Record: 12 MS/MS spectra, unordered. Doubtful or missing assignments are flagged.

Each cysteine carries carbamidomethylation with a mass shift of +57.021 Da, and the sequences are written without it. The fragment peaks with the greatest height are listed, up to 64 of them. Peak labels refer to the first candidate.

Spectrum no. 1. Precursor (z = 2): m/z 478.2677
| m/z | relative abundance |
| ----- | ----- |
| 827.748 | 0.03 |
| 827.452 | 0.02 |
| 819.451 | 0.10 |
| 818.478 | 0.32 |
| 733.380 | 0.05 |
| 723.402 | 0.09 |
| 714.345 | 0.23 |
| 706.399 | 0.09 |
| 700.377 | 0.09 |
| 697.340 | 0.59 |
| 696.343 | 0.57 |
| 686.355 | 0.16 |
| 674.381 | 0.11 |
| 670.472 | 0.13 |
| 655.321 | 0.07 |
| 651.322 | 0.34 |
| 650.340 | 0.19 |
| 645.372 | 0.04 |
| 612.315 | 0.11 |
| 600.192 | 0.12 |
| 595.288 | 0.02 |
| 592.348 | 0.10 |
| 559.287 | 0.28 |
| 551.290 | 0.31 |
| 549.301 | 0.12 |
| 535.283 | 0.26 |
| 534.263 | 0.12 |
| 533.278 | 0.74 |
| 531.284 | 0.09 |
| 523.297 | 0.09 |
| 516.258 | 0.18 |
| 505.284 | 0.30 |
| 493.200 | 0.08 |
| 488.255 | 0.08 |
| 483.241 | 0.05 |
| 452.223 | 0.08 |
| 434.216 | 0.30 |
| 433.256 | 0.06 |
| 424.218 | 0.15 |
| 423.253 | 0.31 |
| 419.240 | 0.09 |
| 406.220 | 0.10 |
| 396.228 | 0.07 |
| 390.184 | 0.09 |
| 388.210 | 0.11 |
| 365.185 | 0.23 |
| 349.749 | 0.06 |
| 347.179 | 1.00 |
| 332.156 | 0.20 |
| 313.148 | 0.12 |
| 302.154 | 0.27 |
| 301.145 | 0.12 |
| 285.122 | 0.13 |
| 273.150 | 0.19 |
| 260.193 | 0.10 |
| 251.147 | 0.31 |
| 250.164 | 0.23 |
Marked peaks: none
Peptide: unidentified
Neutral mass: 954.521 Da

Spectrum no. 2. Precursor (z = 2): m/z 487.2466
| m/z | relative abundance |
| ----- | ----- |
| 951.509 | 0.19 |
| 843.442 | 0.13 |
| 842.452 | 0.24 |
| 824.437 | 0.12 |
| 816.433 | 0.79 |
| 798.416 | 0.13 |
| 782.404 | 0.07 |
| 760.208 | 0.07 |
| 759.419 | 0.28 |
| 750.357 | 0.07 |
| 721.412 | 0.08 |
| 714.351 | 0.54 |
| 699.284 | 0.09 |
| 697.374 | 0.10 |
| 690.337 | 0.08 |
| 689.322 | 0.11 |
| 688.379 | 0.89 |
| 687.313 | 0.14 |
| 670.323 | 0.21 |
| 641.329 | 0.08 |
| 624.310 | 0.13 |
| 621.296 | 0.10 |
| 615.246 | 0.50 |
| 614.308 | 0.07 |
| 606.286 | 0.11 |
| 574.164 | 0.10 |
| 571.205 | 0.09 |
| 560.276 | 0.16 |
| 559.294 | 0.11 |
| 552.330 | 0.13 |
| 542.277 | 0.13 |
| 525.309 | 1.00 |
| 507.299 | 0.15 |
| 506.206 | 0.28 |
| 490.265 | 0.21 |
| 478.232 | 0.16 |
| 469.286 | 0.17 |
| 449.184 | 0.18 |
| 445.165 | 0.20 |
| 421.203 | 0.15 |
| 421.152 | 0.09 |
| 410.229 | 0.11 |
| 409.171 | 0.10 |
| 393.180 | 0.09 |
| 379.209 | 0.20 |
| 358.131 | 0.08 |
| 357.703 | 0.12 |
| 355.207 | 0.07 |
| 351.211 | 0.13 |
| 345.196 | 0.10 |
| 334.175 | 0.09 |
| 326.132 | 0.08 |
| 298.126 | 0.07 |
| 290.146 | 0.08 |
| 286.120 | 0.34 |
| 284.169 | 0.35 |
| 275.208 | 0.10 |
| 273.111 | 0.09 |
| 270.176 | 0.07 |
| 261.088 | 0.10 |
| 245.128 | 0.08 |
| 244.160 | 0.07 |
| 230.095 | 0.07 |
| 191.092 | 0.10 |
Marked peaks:
mz,ion
284.169,y2+ +HK
355.207,y3+ +A
525.309,y5+ +GL
688.379,y6+ +Y
759.419,y7+ +A
816.433,y8+ +G
286.120,b3+ +(+26.02)-MGA
449.184,b4+ +Y
506.206,b5+ +G
690.337,b7+ +LA
334.175,int. YGL
379.209,int. GLAH
Peptide: (+26.02)-MGAYGLAHK
Confidence in the match: probable
Precursor mass error: -6.6 ppm; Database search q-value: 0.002; Protein: Epididymal-specific lipocalin-5 (Lcn5, A2AJB7); Taxon: Mus musculus; Neutral mass: 972.479 Da

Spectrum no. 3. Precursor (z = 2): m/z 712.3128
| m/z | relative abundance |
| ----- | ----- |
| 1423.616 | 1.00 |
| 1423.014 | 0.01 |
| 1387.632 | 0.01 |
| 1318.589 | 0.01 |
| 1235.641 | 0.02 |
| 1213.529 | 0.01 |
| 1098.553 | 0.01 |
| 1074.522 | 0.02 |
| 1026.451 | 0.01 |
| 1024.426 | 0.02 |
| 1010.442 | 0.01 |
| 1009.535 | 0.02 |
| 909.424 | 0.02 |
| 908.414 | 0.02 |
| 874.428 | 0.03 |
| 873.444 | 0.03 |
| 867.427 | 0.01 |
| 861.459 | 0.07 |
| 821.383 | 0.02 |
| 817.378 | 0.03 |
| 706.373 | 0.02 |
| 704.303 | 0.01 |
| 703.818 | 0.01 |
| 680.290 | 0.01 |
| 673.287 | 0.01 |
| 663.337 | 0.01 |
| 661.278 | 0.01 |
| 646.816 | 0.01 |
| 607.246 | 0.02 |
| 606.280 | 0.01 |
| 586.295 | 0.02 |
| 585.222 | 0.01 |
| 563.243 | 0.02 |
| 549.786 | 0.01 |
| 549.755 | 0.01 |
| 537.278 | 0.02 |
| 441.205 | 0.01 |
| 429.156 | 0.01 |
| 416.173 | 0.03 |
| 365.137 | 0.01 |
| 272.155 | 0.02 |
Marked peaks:
mz,ion
607.246,y5+
821.383,y7+ +TL
908.414,y8+ +S
817.378,b8+
1423.616,precursor+
909.424,y8+ 13C
Peptide: M(+15.99)DAS(-18.01)LSTLGNCEK
Confidence in the match: unlikely
Close rivals: M(+15.99)D(-18.01)ASLSTLGNCEK (unlikely)
Neutral mass: 1422.611 Da

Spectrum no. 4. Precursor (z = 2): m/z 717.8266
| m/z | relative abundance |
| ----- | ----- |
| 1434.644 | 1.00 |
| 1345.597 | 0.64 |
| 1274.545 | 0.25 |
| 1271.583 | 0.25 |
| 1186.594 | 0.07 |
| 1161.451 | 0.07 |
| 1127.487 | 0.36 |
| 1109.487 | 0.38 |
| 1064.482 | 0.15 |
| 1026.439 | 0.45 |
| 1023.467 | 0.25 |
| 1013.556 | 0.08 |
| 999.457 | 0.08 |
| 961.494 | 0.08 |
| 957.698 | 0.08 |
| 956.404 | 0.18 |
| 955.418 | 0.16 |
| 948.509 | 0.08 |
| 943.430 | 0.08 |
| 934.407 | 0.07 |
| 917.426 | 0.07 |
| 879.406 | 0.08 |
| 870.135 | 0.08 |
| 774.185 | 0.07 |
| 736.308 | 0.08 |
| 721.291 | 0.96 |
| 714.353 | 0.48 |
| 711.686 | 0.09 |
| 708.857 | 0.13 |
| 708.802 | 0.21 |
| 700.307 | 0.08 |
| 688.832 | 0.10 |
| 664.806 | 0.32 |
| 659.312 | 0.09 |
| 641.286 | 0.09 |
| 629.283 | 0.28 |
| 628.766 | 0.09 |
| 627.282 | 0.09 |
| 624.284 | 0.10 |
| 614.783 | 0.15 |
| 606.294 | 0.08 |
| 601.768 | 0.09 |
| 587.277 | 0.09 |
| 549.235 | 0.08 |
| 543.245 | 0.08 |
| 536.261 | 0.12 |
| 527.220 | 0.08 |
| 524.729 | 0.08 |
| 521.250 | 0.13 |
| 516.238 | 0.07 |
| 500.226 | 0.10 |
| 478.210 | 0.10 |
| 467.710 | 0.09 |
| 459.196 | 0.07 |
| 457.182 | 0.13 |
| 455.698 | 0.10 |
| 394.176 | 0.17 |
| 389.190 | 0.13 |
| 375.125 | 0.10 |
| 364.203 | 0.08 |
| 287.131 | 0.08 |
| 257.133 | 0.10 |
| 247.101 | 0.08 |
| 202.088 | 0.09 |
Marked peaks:
mz,ion
714.353,y7+
1023.467,y10+ +HGD
1271.583,y12+ +TF
549.235,b4+
721.291,b6+ +GD
955.418,b8+ +PH
478.210,b8++
1026.439,b9+ +A
1127.487,b10+ +T
1274.545,b11+ +F
1345.597,b12+ +A
627.282,y12-H2O++
394.176,b3-H2O+
1109.487,b10-H2O+
628.766,b11-H2O++
521.250,a4+
1434.644,precursor+
457.182,int. FHGD
Peptide: YTFHGDPHATFAA
Confidence in the match: confident
Precursor mass error: +1.6 ppm; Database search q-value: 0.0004; Protein: DnaJ homolog subfamily B member 4 (Dnajb4, Q9D832); Taxon: Mus musculus; Neutral mass: 1433.639 Da

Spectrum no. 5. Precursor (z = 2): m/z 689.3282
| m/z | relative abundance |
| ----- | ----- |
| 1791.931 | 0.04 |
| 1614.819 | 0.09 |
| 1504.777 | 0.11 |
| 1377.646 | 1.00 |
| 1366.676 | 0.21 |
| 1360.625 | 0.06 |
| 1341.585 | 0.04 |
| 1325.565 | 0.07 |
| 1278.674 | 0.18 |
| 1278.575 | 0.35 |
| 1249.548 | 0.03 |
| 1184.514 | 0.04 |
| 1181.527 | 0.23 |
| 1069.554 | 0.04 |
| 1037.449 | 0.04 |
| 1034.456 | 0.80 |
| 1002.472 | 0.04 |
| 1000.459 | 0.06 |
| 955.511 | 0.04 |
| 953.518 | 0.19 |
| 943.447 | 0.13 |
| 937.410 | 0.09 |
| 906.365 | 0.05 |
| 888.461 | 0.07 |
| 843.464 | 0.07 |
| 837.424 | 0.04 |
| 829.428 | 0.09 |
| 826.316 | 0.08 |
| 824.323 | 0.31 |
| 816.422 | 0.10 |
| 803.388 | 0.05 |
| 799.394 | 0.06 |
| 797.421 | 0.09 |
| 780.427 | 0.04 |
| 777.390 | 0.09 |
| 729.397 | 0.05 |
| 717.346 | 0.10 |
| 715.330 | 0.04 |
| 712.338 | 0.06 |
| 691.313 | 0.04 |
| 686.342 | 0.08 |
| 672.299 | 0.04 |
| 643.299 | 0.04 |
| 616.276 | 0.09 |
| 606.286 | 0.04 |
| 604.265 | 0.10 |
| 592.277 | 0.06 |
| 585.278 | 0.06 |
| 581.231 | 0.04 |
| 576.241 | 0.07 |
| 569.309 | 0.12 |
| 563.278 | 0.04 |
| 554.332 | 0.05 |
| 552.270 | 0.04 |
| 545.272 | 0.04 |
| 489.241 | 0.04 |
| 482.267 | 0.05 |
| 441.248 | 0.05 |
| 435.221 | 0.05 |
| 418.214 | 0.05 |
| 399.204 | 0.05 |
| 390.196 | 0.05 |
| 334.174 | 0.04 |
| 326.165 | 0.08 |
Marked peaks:
mz,ion
576.241,y5+
824.323,y7+ +PE(+21.98)
937.410,y8+ +I
1034.456,y9+ +P
1181.527,y10+ +F
1278.575,y11+ +P
441.248,b4+
554.332,b5+ +I
1377.646,precursor+
Peptide: VPFPIPEPDGCK plus a sodium ion in place of a proton (+21.982 Da), site not determined
Confidence in the match: probable
Protein: NPC intracellular cholesterol transporter 2 (Npc2, Q9Z0J0); Taxon: Mus musculus; Neutral mass: 1376.642 Da

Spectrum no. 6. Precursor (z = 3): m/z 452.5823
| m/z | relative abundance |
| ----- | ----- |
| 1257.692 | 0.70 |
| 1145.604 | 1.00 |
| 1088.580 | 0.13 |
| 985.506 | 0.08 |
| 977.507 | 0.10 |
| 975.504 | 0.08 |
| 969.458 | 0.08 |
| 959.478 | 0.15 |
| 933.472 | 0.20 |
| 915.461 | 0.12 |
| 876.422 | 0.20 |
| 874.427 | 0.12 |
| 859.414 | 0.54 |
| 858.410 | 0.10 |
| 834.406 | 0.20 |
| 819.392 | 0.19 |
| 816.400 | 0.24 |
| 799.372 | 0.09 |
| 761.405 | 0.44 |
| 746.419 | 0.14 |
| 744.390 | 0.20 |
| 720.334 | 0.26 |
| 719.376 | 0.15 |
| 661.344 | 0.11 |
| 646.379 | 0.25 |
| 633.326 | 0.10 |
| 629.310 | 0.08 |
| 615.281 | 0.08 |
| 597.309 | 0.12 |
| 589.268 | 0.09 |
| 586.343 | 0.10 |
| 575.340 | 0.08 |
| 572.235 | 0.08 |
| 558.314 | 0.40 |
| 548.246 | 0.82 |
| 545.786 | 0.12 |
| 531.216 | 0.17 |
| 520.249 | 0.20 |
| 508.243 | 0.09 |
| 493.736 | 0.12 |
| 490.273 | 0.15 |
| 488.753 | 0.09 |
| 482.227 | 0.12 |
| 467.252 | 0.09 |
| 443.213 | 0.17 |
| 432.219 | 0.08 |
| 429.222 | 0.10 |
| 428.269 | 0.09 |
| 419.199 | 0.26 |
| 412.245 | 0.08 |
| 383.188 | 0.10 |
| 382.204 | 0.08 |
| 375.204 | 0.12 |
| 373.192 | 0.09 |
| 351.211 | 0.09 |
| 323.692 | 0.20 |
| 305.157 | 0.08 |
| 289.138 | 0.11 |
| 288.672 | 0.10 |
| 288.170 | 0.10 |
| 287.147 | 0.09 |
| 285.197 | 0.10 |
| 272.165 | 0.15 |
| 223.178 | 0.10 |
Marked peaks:
mz,ion
428.269,y3+ +RPR
575.340,y4+ +F
288.170,y4++
646.379,y5+ +A
323.692,y5++
761.405,y6+ +D
876.422,y7+ +D
975.504,y8+ +V
1088.580,y9+ +L
1145.604,y10+ +G
558.314,y4-NH3+
744.390,y6-NH3+
858.410,y7-H2O+
859.414,y7-NH3+
443.213,int. LVDD
Peptide: PLGLVDDAFRPR
Confidence in the match: confident
Precursor mass error: -7.9 ppm; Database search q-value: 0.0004; Protein: Synaptopodin-2 (Synpo2, E9Q1U2); Taxon: Mus musculus; Neutral mass: 1354.725 Da

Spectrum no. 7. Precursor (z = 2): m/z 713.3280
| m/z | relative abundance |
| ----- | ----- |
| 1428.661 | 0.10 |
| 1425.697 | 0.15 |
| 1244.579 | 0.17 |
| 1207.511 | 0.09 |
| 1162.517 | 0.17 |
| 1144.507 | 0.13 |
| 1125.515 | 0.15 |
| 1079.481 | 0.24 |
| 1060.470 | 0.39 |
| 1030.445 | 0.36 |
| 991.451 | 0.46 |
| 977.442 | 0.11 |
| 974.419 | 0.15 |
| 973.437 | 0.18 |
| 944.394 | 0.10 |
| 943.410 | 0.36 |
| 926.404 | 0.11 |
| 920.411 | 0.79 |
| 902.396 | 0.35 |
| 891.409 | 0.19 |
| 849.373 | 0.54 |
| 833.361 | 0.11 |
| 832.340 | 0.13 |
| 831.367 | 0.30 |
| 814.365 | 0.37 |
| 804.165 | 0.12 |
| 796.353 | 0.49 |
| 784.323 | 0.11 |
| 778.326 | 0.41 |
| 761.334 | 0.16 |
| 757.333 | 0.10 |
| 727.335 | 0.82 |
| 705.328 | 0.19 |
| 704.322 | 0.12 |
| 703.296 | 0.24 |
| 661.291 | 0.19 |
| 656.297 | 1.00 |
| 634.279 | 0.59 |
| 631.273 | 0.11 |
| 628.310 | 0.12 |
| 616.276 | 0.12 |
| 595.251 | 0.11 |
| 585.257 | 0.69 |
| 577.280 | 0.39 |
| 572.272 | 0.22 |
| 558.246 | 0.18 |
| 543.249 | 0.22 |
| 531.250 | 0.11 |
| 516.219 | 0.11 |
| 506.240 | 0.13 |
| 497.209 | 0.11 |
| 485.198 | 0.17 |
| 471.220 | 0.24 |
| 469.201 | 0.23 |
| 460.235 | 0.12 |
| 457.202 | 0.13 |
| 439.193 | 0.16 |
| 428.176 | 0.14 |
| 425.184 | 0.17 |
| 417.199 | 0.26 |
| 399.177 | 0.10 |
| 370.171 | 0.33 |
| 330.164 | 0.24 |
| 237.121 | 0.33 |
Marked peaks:
mz,ion
506.240,y5+
577.280,y6+ +A
705.328,y8+ +GA
977.442,y11+ +GQS
634.279,b6+
778.326,b8+ +SG
849.373,b9+ +A
920.411,b10+ +A
991.451,b11+ +A
1207.511,b13+ +SE
330.164,y3-H2O+
417.199,y4-H2O+
1144.507,y13-NH3+
1244.579,y14-H2O+
616.276,b6-H2O+
703.296,b7-H2O+
831.367,b9-H2O+
832.340,b9-NH3+
902.396,b10-H2O+
973.437,b11-H2O+
974.419,b11-NH3+
1060.470,b12-H2O+
237.121,a2+
704.322,precursor-H2O++
370.171,int. PSGQ
457.202,int. PSGQS
Peptide: YTPSGQSGAAASESL
Confidence in the match: confident
Precursor mass error: -0.4 ppm; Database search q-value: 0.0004; Protein: Fructose-bisphosphate aldolase A (Aldoa, P05064); Taxon: Mus musculus; Neutral mass: 1424.641 Da

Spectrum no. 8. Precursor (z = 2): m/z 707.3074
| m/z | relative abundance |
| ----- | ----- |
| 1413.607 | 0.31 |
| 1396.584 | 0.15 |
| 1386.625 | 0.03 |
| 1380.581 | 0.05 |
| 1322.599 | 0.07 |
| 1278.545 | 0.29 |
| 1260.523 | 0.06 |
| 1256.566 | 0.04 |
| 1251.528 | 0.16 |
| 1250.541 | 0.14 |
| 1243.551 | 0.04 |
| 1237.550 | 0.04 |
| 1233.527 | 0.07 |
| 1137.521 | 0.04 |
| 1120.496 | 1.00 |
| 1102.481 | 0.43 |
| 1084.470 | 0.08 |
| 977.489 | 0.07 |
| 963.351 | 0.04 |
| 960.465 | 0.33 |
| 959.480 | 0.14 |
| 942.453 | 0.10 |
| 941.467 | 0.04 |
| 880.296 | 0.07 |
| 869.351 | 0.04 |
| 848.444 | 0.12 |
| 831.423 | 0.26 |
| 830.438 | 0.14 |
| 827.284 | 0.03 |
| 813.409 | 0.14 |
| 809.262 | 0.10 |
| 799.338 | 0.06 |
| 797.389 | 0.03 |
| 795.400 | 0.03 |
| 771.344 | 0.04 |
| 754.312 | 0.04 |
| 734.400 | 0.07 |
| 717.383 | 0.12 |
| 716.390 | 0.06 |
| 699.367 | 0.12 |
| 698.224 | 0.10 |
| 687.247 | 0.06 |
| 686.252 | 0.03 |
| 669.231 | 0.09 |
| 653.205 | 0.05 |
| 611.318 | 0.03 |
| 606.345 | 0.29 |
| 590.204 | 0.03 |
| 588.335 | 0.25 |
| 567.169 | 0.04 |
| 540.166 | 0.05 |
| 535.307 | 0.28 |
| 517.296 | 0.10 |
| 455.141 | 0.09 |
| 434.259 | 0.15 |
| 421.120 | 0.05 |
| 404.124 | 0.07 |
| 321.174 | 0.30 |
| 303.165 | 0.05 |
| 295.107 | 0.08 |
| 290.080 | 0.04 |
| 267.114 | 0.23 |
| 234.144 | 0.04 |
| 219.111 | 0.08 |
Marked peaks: none
Peptide: no peptide assigned
Neutral mass: 1412.600 Da

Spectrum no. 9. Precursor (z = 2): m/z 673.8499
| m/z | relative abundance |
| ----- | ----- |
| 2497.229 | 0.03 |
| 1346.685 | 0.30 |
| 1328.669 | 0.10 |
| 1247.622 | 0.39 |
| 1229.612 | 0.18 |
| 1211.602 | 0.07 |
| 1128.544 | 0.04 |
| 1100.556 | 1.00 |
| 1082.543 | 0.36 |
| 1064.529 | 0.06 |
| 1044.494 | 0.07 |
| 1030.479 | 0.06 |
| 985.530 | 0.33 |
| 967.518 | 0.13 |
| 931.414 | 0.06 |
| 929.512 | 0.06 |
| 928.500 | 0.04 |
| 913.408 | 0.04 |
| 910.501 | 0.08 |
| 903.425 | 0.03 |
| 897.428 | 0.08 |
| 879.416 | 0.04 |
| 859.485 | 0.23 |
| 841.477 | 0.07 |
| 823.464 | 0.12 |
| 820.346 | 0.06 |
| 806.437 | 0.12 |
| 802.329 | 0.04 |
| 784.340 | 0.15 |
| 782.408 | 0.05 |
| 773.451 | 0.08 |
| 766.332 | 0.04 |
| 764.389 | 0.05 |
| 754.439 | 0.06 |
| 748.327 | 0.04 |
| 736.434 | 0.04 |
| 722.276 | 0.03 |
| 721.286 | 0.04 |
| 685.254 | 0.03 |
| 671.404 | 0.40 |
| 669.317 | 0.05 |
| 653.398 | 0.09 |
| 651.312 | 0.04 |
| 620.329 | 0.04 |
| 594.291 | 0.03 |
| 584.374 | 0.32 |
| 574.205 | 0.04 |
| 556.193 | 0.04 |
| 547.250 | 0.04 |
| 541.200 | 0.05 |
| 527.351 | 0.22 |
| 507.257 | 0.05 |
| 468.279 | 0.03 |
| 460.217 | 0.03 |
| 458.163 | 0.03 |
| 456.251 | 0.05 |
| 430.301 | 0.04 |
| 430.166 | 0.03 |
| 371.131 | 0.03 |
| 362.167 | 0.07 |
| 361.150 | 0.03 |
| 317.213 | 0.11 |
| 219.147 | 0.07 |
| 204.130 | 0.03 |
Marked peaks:
mz,ion
204.130,y2+ +GK
317.213,y3+ +L
430.301,y4+ +L
527.351,y5+ +P
584.374,y6+ +G
671.404,y7+ +S
754.439,y8+ +T(-18.01)
841.477,y9+ +S
928.500,y10+ +S
985.530,y11+ +G
1100.556,y12+ +D
1247.622,y13+ +F
362.167,b3+ +VFD
820.346,b9+
1030.479,b11+ +PL
653.398,y7-H2O+
736.434,y8-H2O+
823.464,y9-H2O+
910.501,y10-H2O+
456.251,y10-NH3++
967.518,y11-H2O+
1082.543,y12-H2O+
1229.612,y13-H2O+
802.329,b9-H2O+
219.147,a2+
1346.685,precursor+
Peptide: VFDGSST(-18.01)SGPLLGK
Confidence in the match: likely
Neutral mass: 1345.685 Da

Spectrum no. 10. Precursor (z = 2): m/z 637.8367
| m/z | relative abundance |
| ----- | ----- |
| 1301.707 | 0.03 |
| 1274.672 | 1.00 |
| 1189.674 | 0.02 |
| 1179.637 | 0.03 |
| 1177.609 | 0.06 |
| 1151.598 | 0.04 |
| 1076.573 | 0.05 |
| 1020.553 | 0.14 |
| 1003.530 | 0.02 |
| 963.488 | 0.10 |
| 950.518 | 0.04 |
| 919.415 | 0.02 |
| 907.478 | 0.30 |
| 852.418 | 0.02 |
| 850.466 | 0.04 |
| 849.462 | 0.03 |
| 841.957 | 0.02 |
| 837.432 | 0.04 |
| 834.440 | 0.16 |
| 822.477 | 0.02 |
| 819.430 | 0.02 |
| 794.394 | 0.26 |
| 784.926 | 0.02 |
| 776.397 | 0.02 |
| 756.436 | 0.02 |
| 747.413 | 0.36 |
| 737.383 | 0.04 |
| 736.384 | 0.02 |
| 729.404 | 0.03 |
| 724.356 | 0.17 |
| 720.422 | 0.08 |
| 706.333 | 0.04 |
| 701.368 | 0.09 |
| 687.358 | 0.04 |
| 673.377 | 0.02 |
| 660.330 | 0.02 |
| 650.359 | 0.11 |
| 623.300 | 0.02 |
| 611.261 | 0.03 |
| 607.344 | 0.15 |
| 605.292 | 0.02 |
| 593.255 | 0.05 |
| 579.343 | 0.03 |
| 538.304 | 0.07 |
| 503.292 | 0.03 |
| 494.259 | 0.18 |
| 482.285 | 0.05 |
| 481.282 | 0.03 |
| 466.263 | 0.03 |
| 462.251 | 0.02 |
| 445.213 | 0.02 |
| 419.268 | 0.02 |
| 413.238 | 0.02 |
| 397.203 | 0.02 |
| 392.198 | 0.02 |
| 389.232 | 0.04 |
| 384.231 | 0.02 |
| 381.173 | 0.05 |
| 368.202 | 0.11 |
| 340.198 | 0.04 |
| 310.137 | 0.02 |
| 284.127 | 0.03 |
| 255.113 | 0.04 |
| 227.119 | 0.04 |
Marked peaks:
mz,ion
737.383,y5+
794.394,y6+ +G
907.478,y7+ +L
1020.553,y8+ +I
1151.598,y9+ +M
255.113,b2+ +(+26.02)-PM
368.202,b3+ +I
481.282,b4+ +L
538.304,b5+ +G
701.368,b6+ +Y
1003.530,y8-NH3+
227.119,a2+
673.377,a6+
1274.672,precursor+
Peptide: (+26.02)-PMILGYWNVR
Confidence in the match: likely
Neutral mass: 1273.659 Da

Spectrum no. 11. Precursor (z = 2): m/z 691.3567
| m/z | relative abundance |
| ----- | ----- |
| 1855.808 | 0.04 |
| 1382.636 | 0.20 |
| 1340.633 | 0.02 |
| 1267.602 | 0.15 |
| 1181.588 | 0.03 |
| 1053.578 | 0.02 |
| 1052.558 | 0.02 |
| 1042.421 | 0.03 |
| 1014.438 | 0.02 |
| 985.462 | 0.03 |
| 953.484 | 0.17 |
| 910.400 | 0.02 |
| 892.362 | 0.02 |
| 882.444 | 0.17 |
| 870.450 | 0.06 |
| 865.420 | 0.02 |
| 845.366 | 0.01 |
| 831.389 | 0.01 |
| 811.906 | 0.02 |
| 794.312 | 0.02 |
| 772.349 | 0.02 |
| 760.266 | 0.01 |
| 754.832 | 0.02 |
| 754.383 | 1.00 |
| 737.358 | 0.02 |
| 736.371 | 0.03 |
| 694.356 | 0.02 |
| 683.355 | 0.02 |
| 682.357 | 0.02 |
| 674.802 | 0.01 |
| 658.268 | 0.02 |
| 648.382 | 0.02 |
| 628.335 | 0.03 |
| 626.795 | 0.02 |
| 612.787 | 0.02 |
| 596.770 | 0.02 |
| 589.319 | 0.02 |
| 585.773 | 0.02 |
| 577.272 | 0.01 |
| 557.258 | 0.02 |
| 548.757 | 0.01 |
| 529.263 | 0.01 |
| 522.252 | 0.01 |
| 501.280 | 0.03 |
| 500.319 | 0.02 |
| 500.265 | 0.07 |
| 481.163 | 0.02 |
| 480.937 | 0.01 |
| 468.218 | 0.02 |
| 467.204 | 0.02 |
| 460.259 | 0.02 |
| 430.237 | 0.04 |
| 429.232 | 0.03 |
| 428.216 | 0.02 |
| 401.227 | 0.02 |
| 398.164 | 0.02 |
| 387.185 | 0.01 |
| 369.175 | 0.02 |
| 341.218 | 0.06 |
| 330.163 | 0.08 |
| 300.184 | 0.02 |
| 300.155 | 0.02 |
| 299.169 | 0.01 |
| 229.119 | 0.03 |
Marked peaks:
mz,ion
754.383,y8+
882.444,y9+ +Q
953.484,y10+ +A
1052.558,y11+ +V
1181.588,y12+ +E
330.163,b3+ +SLE
429.232,b4+ +V
500.265,b5+ +A
628.335,b6+ +Q
736.371,y8-H2O+
737.358,y8-NH3+
865.420,y9-NH3+
682.357,precursor-H2O++
229.119,int. EV
299.169,int. VAQ
300.155,int. EVA
428.216,int. EVAQ
Peptide: SLEVAQPGPSSGPR
Confidence in the match: probable
Precursor mass error: -0.6 ppm; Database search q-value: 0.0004; Protein: Basement membrane-specific heparan sulfate proteoglycan core protein (Hspg2, E9PZ16); Taxon: Mus musculus; Neutral mass: 1380.699 Da

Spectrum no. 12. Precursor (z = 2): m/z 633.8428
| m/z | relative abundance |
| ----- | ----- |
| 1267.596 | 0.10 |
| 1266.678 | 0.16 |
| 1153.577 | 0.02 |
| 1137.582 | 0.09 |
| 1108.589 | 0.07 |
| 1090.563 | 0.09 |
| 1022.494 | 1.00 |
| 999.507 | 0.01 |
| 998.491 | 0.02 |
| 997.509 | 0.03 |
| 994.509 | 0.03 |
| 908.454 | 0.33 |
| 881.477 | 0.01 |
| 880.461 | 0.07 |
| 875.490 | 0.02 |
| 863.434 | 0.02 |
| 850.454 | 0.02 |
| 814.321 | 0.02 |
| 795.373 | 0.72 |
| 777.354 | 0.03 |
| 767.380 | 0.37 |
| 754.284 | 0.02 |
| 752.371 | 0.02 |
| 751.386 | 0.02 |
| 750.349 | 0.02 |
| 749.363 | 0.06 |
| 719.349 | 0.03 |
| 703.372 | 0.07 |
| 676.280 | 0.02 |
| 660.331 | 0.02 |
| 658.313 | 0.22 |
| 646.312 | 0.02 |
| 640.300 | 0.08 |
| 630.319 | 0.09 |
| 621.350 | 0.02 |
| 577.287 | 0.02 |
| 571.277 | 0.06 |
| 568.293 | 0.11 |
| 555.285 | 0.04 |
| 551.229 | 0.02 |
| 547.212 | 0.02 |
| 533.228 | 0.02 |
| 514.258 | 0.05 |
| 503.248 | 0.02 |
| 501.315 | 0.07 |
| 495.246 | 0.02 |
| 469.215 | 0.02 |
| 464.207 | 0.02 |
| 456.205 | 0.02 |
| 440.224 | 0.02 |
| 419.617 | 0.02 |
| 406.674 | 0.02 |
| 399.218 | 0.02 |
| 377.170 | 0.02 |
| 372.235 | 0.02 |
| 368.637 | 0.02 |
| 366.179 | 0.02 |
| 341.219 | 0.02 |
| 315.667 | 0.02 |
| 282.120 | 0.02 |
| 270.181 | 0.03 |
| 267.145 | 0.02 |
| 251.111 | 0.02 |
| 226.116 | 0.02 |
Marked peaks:
mz,ion
1153.577,y10+
514.258,b4+
571.277,b5+ +G
658.313,b6+ +S
795.373,b7+ +H
908.454,b8+ +I
1022.494,b9+ +N
568.293,b10++ +I
341.219,y3-H2O+
640.300,b6-H2O+
777.354,b7-H2O+
630.319,a6+
767.380,a7+
880.461,a8+
1266.678,precursor+
282.120,int. GSH
Peptide: IREDGSHINII
Confidence in the match: confident
Precursor mass error: -1.4 ppm; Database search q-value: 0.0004; Protein: Serine protease inhibitor Kazal-type 2 (Spink2, Q8BMY7); Taxon: Mus musculus; Neutral mass: 1265.671 Da

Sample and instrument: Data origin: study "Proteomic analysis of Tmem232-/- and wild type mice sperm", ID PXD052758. Sample organism: Mus musculus. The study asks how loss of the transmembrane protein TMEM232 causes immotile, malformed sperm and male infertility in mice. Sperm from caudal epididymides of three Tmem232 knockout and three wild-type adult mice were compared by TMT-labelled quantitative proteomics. Peptides were produced with trypsin as the protease. The instrument in this experiment was timsTOF Pro. Processing: isotope clusters collapsed and converted to charge 1; other peaks left as measured.